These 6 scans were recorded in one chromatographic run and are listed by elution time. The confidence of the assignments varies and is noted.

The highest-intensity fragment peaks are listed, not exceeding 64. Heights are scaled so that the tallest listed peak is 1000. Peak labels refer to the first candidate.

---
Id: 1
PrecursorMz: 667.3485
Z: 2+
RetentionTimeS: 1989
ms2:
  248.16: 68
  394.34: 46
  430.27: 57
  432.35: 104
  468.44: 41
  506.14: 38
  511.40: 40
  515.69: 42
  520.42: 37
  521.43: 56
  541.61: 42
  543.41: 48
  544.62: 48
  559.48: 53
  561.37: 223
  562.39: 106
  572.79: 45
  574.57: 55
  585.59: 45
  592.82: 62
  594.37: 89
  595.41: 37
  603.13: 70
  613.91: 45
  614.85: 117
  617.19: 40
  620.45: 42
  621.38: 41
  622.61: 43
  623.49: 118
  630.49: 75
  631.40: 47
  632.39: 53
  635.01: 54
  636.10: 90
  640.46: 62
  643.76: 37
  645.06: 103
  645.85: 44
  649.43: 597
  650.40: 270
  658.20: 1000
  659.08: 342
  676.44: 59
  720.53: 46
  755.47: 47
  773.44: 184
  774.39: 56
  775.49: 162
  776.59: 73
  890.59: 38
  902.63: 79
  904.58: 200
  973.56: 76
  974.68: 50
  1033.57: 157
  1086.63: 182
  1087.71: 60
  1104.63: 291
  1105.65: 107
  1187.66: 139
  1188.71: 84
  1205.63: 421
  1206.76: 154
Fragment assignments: 248.16 y2, 432.35 y4, 561.37 y5, 676.44 y6, 775.49 y7, 904.58 y8, 1033.57 y9, 1104.63 y10, 1205.63 y11, 430.27 b4, 559.48 b5, 773.44 b7, 902.63 b8, 973.56 b9, 1086.63 b10, 1187.66 b11, 543.41 y5-H2O, 640.46 b6-H2O, 755.47 b7-H2O, 594.37 b11 2+ or y11-H2O 2+, 658.20 precursor-H2O 2+, 562.39 y5 isotope, 774.39 b7 isotope, 776.59 y7 isotope, 974.68 b9 isotope, 1087.71 b10 isotope, 1105.65 y10 isotope, 1188.71 b11 isotope, 1206.76 y11 isotope
Ranking: {"KTAEEVDEALTK": 0.99}
Matched intensity: 60%; Organism: Bacillus subtilis; Termini: one end was not made by the enzyme

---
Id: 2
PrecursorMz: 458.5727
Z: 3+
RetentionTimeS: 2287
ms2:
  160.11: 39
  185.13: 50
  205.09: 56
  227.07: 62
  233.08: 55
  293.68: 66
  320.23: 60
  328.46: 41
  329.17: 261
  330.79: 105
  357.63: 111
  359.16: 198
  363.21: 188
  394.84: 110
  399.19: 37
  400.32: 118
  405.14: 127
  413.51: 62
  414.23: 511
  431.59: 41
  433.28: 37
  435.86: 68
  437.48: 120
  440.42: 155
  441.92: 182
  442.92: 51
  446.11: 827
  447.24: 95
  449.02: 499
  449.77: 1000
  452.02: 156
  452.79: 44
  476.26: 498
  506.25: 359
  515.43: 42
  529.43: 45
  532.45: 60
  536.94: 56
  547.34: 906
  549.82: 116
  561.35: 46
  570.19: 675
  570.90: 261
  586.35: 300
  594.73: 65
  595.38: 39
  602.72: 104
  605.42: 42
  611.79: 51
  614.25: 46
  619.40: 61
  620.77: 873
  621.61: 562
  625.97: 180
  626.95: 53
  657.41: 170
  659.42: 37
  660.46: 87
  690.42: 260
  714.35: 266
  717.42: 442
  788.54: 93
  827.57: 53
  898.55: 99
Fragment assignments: 363.21 y3, 476.26 y4, 547.34 y5, 660.46 y6, 330.79 y6 2+, 717.42 y7, 359.16 y7 2+, 788.54 y8, 394.84 y8 2+, 400.32 b4, 586.35 b6, 293.68 b6 2+, 657.41 b7, 329.17 b7 2+, 714.35 b8, 357.63 b8 2+, 827.57 b9, 414.23 b9 2+, 898.55 b10, 449.77 b10 2+, 506.25 b11 2+, 549.82 b12 2+, 614.25 b13 2+
Ranking: {"RAGDDAAGLAISEK": 0.99}
Matched intensity: 49%; Organism: Bacillus subtilis; Termini: one end was not made by the enzyme

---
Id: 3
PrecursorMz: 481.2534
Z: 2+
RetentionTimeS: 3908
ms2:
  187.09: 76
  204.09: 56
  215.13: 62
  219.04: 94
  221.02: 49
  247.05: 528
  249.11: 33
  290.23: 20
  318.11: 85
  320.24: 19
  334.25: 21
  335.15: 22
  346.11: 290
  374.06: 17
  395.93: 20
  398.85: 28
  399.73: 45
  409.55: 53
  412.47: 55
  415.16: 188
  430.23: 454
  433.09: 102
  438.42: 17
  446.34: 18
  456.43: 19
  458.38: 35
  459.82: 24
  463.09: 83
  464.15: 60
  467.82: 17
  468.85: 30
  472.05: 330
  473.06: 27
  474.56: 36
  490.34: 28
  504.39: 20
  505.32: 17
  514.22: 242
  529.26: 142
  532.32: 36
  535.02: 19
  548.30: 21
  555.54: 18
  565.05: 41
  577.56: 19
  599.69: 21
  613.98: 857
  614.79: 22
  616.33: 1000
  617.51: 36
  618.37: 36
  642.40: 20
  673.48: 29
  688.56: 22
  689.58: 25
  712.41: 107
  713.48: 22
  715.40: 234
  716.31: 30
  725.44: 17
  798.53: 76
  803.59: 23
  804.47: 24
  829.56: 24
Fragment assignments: no assignments
Ranking: unknown

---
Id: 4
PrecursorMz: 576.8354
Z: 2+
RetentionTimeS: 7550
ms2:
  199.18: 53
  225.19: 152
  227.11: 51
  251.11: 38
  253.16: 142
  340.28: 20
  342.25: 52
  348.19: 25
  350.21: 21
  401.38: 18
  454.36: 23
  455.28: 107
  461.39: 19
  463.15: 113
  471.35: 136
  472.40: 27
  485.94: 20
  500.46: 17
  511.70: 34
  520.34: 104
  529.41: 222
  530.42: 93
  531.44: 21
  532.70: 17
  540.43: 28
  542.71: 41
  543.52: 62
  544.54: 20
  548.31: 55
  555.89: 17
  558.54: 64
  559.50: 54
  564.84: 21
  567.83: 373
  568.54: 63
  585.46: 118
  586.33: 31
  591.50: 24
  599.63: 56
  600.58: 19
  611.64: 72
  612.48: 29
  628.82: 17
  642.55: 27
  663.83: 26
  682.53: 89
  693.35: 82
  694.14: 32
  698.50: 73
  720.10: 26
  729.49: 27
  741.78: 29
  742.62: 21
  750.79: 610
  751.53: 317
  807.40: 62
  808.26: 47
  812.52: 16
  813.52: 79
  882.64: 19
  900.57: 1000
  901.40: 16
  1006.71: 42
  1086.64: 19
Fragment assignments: 471.35 y4, 585.46 y5, 698.50 y6, 813.52 y7, 900.57 y8, 253.16 b2, 340.28 b3, 455.28 b4, 682.53 b6, 1006.71 b9, 454.36 y4-NH3, 225.19 a2, 540.43 a5, 751.53 a7, 567.83 precursor-H2O 2+, 472.40 y4 isotope, 586.33 y5 isotope, 901.40 y8 isotope
Ranking: {"[+26.0157]-ILSDLNPNIK": 0.70}

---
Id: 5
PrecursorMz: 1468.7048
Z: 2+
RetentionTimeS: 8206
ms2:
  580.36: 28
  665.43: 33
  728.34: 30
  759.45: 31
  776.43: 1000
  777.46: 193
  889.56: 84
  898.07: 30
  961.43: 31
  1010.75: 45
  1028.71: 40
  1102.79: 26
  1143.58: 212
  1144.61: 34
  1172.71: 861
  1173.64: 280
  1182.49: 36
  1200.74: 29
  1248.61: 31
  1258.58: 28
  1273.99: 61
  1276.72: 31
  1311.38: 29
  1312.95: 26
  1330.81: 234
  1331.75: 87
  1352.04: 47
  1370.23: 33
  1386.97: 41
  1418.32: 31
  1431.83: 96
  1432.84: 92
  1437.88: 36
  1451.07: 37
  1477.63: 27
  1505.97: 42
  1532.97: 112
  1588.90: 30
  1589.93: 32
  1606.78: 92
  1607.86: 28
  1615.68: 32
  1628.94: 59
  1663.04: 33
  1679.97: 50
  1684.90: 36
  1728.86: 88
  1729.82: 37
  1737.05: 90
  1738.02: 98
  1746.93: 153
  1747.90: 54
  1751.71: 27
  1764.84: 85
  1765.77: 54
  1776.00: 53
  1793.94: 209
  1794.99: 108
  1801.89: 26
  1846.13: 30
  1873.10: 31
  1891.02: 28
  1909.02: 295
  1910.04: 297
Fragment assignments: 580.36 y5, 776.43 y7, 889.56 y8, 1172.71 y10, 1330.81 y12, 1431.83 y13, 1532.97 y14, 1679.97 y15, 1737.05 y16, 1793.94 y17, 1909.02 y18, 1418.32 y26 2+, 1143.58 b10, 1200.74 b11, 1606.78 b15, 1764.84 b17, 759.45 y7-NH3, 1776.00 y17-H2O, 1891.02 y18-H2O, 1182.49 b11-H2O, 1588.90 b15-H2O, 1746.93 b17-H2O, 777.46 y7 isotope, 1144.61 b10 isotope, 1173.64 y10 isotope, 1331.75 y12 isotope, 1432.84 y13 isotope, 1607.86 b15 isotope, 1738.02 y16 isotope, 1765.77 b17 isotope, 1794.99 y17 isotope, 1910.04 y18 isotope
Ranking: {"TPVQWDATEN[+0.9840]GGFTTGTPWIPVAGNYR": 0.90}
Matched intensity: 81%; Organism: Bacillus subtilis

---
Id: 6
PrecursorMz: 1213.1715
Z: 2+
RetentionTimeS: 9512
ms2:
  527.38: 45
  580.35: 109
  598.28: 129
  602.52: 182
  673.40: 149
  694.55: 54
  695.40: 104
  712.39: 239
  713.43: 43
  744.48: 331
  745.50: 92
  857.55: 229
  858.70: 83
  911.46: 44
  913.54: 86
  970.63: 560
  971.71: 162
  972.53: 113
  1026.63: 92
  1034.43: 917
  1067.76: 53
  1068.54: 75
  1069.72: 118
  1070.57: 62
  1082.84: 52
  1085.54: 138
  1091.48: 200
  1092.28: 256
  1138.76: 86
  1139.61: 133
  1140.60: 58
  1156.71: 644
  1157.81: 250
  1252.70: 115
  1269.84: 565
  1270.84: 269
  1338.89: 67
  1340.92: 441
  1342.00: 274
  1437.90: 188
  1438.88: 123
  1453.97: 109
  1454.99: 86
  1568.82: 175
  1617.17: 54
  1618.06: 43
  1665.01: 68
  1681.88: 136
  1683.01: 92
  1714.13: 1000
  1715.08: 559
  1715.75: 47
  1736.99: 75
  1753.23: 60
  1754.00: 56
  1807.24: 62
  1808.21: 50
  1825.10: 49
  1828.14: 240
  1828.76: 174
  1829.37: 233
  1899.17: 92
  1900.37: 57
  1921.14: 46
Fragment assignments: 602.52 y6, 673.40 y7, 744.48 y8, 857.55 y9, 970.63 y10, 1069.72 y11, 1156.71 y12, 1269.84 y13, 1340.92 y14, 1453.97 y15, 1617.17 y16, 1714.13 y17, 1828.14 y18, 1899.17 y19, 1034.43 y21 2+, 598.28 b6, 712.39 b7, 972.53 b9, 1085.54 b10, 1568.82 b15, 1681.88 b16, 1138.76 y12-H2O, 1082.84 y22-H2O 2+, 580.35 b6-H2O, 694.55 b7-H2O, 695.40 b7-NH3, 1067.76 b10-H2O, 1068.54 b10-NH3, 1139.61 b11-NH3, 1252.70 b12-NH3, 1665.01 b16-NH3, 713.43 b7 isotope, 745.50 y8 isotope, 858.70 y9 isotope, 971.71 y10 isotope, 1070.57 y11 isotope, 1140.60 b11-NH3 isotope, 1157.81 y12 isotope, 1270.84 y13 isotope, 1342.00 y14 isotope, 1454.99 y15 isotope, 1618.06 y16 isotope, 1683.01 b16 isotope, 1715.08 y17 isotope, 1900.37 y19 isotope
Ranking: {"[+57.0215]-SVDPAANPYLALSVLLAAGLDGIK": 0.50}

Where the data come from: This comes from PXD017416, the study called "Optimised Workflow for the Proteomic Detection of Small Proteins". The origin of the sample is Bacillus subtilis subsp. subtilis str. 168. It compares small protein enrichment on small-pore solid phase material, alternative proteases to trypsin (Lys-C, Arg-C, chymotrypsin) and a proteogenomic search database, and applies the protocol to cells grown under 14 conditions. Recorded for this sample: strain: 168 trp+; material: cells; extract: trypsin digest; method: LTQ Orbitrap Elite, CID. Cleavage enzyme: trypsin. The peptide ions were fragmented by CID. Expect fragment mass errors of up to 0.5 m/z.